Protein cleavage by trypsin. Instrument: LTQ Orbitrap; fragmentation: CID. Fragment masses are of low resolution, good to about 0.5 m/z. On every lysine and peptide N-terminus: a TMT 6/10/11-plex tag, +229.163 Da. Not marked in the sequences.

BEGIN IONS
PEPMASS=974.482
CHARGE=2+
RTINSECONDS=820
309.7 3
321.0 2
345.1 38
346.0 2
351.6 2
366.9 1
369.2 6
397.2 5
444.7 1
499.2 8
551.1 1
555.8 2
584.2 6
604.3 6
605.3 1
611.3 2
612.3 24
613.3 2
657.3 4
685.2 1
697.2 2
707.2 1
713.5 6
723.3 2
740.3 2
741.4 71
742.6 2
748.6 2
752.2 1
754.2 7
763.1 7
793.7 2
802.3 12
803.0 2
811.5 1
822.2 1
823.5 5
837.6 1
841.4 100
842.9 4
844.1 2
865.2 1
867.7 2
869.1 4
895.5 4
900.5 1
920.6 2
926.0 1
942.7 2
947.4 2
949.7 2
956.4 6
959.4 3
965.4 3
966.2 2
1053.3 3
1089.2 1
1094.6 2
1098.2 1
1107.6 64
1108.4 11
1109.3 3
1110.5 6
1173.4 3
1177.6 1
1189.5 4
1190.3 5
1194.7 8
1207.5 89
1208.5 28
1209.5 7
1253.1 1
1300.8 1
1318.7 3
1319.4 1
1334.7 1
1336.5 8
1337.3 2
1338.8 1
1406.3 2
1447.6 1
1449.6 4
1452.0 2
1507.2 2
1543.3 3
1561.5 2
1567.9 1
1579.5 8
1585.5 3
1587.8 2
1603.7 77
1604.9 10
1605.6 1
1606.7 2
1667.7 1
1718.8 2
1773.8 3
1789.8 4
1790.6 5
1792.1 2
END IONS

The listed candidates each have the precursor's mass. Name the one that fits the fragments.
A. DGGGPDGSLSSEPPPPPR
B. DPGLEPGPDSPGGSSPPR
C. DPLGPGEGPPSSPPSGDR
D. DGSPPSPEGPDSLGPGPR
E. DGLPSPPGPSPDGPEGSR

Candidate B, DPGLEPGPDSPGGSSPPR. Totals of matched b and y ions: 7 for A, 24 for B, 13 for C, 7 for D and 6 for E.

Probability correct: 0.99
Explained peaks:
ion	m/z
y9	841.4
y13	1207.5
y17	1603.7
b5	741.4
b9	1107.6
b1	345.1
y13 isotope	1208.5
b4	612.3
y17²⁺	802.3
b9 isotope	1108.4
y17 isotope	1604.9
b10	1194.7
y14	1336.5
b3	499.2
y13²⁺	604.3
y10	956.4
a4	584.2
y3	369.2
y12	1110.5
y9-H2O	823.5
y7	657.3
y13-H2O	1189.5
b7	895.5
y15	1449.6
y11	1053.3
b17	1773.8
precursor-H2O²⁺	965.4
y12²⁺	555.8
b4 isotope	613.3